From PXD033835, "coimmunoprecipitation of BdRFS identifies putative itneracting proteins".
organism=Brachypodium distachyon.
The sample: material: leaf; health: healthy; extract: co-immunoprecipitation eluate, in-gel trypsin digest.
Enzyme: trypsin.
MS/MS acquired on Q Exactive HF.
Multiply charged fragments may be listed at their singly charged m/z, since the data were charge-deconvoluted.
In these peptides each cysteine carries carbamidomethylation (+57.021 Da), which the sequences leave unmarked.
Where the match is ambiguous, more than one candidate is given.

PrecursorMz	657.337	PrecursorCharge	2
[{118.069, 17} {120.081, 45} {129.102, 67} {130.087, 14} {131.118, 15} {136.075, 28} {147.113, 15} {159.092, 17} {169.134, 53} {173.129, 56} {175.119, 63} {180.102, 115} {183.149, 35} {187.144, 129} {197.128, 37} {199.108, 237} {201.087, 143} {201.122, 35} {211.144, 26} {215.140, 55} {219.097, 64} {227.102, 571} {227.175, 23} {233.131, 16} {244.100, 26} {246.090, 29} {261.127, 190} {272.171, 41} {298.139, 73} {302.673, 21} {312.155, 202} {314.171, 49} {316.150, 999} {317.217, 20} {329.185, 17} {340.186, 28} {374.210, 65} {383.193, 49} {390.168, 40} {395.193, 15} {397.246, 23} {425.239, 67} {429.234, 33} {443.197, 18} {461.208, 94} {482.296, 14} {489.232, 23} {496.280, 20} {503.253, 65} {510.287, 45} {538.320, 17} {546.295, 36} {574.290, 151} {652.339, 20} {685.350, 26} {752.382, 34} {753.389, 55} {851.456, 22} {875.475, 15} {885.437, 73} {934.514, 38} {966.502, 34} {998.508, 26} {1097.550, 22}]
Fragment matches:
int LP-CO 183.149
b2-CH4SO 197.128
int PE-CO 199.108
y2-H2O 201.087
int LP 211.144
y2 219.097
int PE 227.102
a2 233.131
b2 261.127
y3-H2O 298.139
int PVD 312.155
int IEA 314.171
y3 316.150
int LPE 340.186
b3 374.210
int APVD 383.193
int M(+15.99)IE 390.168
int PVDL 425.239
y4 429.234
int M(+15.99)IEA 461.208
b4 503.253
a5 546.295
b5 574.290
b8 885.437
Top hit: LM(+15.99)IEAPVDLPEA
Match probability: 99%
PTMs: oxidation on M2
Elemental formula: C58H96N12O20S
Bonds covered: 7 of 11
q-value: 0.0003
Protein match: S5 DRBM domain-containing protein (LOC100833918, I1H2Q1)
Observed mass: 1312.659 Da
Residues whose order the peaks leave open: L1-M2, P6-D8, E11-A12